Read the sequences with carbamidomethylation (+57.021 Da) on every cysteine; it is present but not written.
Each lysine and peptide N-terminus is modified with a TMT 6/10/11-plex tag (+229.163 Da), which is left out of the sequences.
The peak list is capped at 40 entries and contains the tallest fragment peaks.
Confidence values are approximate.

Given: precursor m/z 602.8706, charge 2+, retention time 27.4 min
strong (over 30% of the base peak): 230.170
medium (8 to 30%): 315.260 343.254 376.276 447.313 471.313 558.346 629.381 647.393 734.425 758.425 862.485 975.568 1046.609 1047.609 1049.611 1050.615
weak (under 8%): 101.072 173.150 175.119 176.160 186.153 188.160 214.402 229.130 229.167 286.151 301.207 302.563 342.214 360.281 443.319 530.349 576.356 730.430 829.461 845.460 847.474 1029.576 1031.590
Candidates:
- LQSAEAK [99%]
Modified residues: only the fixed ones | Error: +3.1 ppm | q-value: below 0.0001 | Measured neutral mass: 1203.727 Da | Order taken from the database: none
Fragment annotation:
376.276 y1
447.313 y2
576.356 y3
647.393 y4
734.425 y5
862.485 y6
343.254 b1
471.313 b2
558.346 b3
629.381 b4
758.425 b5
829.461 b6
845.460 y6-NH3
315.260 a1
443.319 a2
530.349 a3
730.430 a5
101.072 Imm-Q
230.170 cleaved tag

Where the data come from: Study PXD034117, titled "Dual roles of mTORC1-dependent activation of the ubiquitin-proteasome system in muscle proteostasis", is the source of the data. The sample was taken from Mus musculus. Conditions of this sample: material: skeletal muscle. Proteins were subjected to digestion with trypsin. Which instrument? Q Exactive HF.